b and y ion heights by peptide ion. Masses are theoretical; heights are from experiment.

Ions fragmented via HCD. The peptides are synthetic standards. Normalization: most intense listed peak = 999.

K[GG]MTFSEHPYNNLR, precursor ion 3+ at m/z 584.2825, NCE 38
175.119 90 y1
288.203 20 y2
374.186 30 b2
388.706 120 y6++
402.246 30 y3
457.236 80 y7++
475.233 20 b3
516.289 120 y4
565.273 70 y9++
638.807 60 y10++
679.352 190 y5
689.331 150 y11++
754.851 80 y12++
776.405 999 y6
913.464 140 y7
1042.506 40 y8
1129.538 80 y9
1276.607 20 y10

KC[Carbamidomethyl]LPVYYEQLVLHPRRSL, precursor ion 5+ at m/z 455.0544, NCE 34
110.071 430 imm. H
132.102 200 y1
219.134 10 y2
250.138 30 b4++
289.133 80 b2
314.698 60 y5++
326.538 10 y8+++
375.235 50 y3
383.228 310 y6++
402.217 869 b3
439.770 689 y7++
449.933 20 y11+++
489.304 989 y8++
499.270 430 b4
504.288 40 y12+++
545.846 649 y9++
598.338 330 b5
609.875 719 y10++
628.389 60 y5
674.396 999 y11++
755.928 410 y12++
761.401 130 b6
765.448 20 y6
837.460 40 y13++
924.465 20 b7

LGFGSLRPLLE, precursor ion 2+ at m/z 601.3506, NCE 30
148.060 270 y1
171.113 210 b2
261.145 180 y2
318.181 80 b3
375.203 70 b4
442.764 70 y8++
471.281 220 y4
516.298 60 y9++
527.824 40 b10++
544.809 40 y10++
627.382 200 y5
731.420 210 b7
740.466 180 y6
827.499 220 y7
884.520 999 y8
941.557 200 b9
1031.588 250 y9
1054.641 110 b10
1088.610 519 y10

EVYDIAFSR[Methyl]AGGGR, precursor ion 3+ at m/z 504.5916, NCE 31
175.119 10 y1
229.118 80 b2
337.688 50 y7++
346.183 40 y4
392.182 20 b3
411.222 230 y8++
417.220 50 y5
446.741 799 y9++
503.283 659 y10++
560.797 729 y11++
642.328 999 y12++
691.862 40 y13++

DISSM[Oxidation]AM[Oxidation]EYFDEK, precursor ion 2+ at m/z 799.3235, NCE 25
147.113 130 y1
229.118 330 b2
276.155 210 y2
316.150 170 b3
391.182 330 y3
538.251 270 y4
550.218 30 b5
598.236 180 y9++
621.255 50 b6
641.752 390 y10++
685.268 999 y11++
701.314 260 y5
830.357 210 y6
897.333 40 b8
977.392 330 y7
1048.429 539 y8
1195.465 220 y9
1282.497 190 y10
1369.529 370 y11

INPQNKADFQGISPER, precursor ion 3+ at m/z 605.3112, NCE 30
175.119 50 y1
201.111 10 y3++
228.134 240 b2
244.627 20 y4++
393.709 10 y7++
401.214 140 y3
488.246 330 y4
601.330 80 y5
624.323 20 y11++
658.352 460 y6
681.344 120 y12++
745.373 60 y13++
786.410 100 y7
793.900 999 y14++
850.921 50 y15++
881.448 20 b8
933.479 70 y8
1048.506 70 y9
1119.543 110 y10
1247.638 30 y11
1361.681 40 y12

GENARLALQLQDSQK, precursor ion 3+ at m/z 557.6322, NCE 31
147.113 170 y1
187.071 330 b2
264.630 30 b5++
275.171 70 y2
301.114 60 b3
303.148 30 y5++
356.690 140 b7++
359.690 100 y6++
362.203 320 y3
413.233 130 b8++
477.230 410 y4
528.253 170 b5
533.804 20 b10++
605.289 589 y5
641.337 170 b6
650.373 40 y11++
685.891 170 y12++
712.374 739 b7
718.373 999 y6
742.913 839 y13++
825.458 639 b8
846.432 260 y7
953.516 470 b9
959.516 120 y8
1066.600 40 b10

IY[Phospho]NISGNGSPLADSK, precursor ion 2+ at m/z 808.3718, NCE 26
147.113 30 y1
234.145 140 y2
349.172 140 y3
357.121 320 b2
420.209 140 y4
471.164 759 b3
533.293 10 y5
584.248 410 b4
630.346 370 y6
671.280 110 b5
717.378 50 y7
728.302 30 b6
751.830 10 y14++
774.399 200 y8
842.344 60 b7
888.442 100 y9
899.366 30 b8
945.464 420 y10
986.398 70 b9
1032.496 999 y11
1145.580 120 y12
1196.535 20 b11
1259.623 220 y13
1267.572 20 b12
1382.599 30 b13

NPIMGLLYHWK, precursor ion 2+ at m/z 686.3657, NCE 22
147.113 769 y1
212.103 100 b2
325.187 919 b3
333.192 360 y2
456.228 290 b4
470.251 110 y3
524.276 80 y8++
580.818 609 y9++
626.333 240 b6
629.344 679 y10++
633.314 470 y4
739.417 90 b7
746.398 300 y5
859.482 100 y6
902.480 110 b8
916.504 999 y7
1039.539 220 b9
1047.544 989 y8
1225.619 250 b10

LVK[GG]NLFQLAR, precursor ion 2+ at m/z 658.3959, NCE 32
175.119 120 y1
213.160 100 b2
246.156 130 y2
359.240 160 y3
455.298 190 b3
487.299 220 y4
552.320 420 y8++
569.341 40 b4
601.854 180 y9++
634.367 519 y5
682.425 40 b5
747.451 390 y6
861.494 999 y7
957.552 20 b7
1103.632 719 y8
1202.700 40 y9

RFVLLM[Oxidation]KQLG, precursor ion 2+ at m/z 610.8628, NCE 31
189.123 80 y2
304.177 20 b2
317.182 150 y3
388.728 50 b6++
403.245 130 b3
445.277 130 y4
452.775 40 b7++
516.329 220 b4
516.805 999 b8++
573.347 669 b9++
592.312 60 y5
629.413 460 b5
776.449 549 b6
818.480 20 y7
904.544 559 b7
1032.602 50 b8